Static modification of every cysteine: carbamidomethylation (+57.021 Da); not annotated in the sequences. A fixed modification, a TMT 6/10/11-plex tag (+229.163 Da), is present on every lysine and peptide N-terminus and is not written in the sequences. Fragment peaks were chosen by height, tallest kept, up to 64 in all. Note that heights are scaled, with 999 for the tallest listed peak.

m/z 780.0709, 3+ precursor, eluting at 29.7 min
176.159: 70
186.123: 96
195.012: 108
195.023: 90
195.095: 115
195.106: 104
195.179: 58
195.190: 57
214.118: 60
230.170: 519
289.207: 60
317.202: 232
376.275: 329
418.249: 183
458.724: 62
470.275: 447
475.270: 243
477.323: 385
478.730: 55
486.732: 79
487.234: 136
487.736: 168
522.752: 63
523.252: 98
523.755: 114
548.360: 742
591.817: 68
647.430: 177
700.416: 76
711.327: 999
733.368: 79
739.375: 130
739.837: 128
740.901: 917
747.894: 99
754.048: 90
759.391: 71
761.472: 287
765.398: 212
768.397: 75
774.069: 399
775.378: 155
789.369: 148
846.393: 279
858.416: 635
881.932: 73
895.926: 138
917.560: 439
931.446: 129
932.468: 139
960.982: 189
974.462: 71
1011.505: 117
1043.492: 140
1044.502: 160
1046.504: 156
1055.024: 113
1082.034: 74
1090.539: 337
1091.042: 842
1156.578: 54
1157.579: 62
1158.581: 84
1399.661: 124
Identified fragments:
ion	m/z
y1 +K	376.28
y2 +T	477.32
y3 +A	548.36
y4 +V	647.43
y5 +N	761.47
y7 +GV	917.56
y10++ +GAD(na)	591.82
y14++	740.90
y19++	932.47
y20++ +G	960.98
y21++ +T	1011.51
b1 +S	317.20
b2 +T	418.25
b3 +G	475.27
b8	858.42
b11 +GGA	1043.49
b12 +L	1156.58
a1	289.21
p-H2O+++	774.07
VN-CO internal	186.12
VN internal	214.12
intact tag	230.17
b11 13C	1044.50
b12 13C	1157.58
b12 13C2	1158.58
ID: STGPGGGDGGALGADGVNVATK and a sodium ion in place of a proton (+21.982 Da), position not fixed by the fragments
Reliability: 90%
Close rivals: none
Organism: Oceanidesulfovibrio marinus | Measured neutral mass: 2337.191 Da

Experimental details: Species sampled: Oceanidesulfovibrio marinus. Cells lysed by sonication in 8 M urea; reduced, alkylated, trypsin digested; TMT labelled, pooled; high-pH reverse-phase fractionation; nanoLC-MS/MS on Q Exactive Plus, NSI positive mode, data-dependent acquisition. Sample conditions: run type: fraction series; strain: CS1; material: cells. The proteins underwent trypsin digestion. Fragment spectra were generated by HCD and measured on Q Exactive Plus.